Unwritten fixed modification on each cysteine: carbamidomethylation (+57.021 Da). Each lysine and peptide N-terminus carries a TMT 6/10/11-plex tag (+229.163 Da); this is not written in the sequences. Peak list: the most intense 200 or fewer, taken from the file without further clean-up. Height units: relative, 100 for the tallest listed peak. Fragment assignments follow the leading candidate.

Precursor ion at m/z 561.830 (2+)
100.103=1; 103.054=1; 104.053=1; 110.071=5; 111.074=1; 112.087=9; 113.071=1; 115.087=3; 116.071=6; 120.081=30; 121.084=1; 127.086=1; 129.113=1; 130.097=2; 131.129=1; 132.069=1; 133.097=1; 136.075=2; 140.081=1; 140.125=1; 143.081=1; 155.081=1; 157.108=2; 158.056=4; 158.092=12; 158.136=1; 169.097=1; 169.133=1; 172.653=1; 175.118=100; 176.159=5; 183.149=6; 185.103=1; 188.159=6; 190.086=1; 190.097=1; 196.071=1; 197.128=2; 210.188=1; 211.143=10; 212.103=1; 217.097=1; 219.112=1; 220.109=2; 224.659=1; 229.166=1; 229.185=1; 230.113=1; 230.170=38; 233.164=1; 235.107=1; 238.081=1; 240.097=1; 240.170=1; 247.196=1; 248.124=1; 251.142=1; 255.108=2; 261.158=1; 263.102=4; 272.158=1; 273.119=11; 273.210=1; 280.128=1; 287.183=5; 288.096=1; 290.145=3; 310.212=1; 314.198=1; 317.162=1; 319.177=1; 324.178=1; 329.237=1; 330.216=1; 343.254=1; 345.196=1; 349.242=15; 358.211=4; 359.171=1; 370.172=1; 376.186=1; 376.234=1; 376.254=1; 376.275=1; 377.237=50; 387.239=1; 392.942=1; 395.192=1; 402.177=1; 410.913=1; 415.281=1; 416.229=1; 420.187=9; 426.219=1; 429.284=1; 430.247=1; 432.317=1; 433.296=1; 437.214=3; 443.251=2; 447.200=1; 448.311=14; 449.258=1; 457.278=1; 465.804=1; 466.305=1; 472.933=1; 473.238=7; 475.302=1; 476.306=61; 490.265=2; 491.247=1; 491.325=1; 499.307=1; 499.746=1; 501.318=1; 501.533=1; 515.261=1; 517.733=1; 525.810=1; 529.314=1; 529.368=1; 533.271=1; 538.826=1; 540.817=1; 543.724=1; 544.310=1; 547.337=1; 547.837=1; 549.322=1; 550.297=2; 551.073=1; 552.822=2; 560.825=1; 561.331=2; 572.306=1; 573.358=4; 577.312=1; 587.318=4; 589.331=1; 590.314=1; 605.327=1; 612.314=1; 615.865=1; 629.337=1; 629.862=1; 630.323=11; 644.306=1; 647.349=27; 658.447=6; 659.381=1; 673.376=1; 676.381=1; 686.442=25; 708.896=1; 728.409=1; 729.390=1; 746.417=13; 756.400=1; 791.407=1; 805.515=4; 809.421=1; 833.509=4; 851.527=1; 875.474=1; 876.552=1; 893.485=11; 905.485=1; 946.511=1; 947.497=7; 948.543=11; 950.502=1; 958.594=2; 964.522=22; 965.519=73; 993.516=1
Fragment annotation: y1 +R (175.12) | y2 +D (290.15) | y3 +F (437.21) | y4 +L (550.30) | y5 +P (647.35) | y5^2 (324.18) | y6 +V (746.42) | b1 +F (377.24) | b2 +V (476.31) | b3 +P (573.36) | b4 +L (686.44) | b5 +F (833.51) | b6 +D (948.54) | y1-H2O (157.11) | y1-NH3 (158.09) | y2-NH3 (273.12) | y3-NH3 (420.19) | y4-NH3 (533.27) | y5-H2O (629.34) | y5-NH3 (630.32) | y6-H2O (728.41) | y6-NH3 (729.39) | a1 (349.24) | a2 (448.31) | a4 (658.45) | a5 (805.52) | p-H2O^2 (552.82) | internal VP-CO (169.13) | internal PL-CO (183.15) | internal VP (197.13) | internal PL (211.14) | internal LF-CO (233.16) | internal FD-CO (235.11) | internal LF (261.16) | internal FD (263.10) | internal VPL (310.21) | internal PLF (358.21) | internal LFD (376.19) | internal VPLF (457.28) | internal PLFD (473.24) | imm(R-NH3) (112.09) | imm(F) (120.08) | imm(R) (129.11) | cleaved tag (230.17) | imm(F) 13C (121.08)
Candidates:
#1 FVPLFDR, probability 99%
Modifications: only the fixed ones | Chemical formula: C52[13C]4H84N11[15N]O12 | Calculated mass: 1121.6436 Da | Share of listed intensity explained: 69% | Protein: 10 kDa heat shock protein, mitochondrial (NEMVEDRAFT_v1g178050, A7RHS8) | Location: 8-14 | Neutral mass: 1121.645 Da

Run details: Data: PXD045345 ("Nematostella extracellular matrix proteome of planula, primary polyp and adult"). Sampled organism(s): Nematostella vectensis. Experimental condition: material: decellularized mesoglea (extracellular matrix). Cleavage enzyme: trypsin. Spectra were acquired on Q Exactive.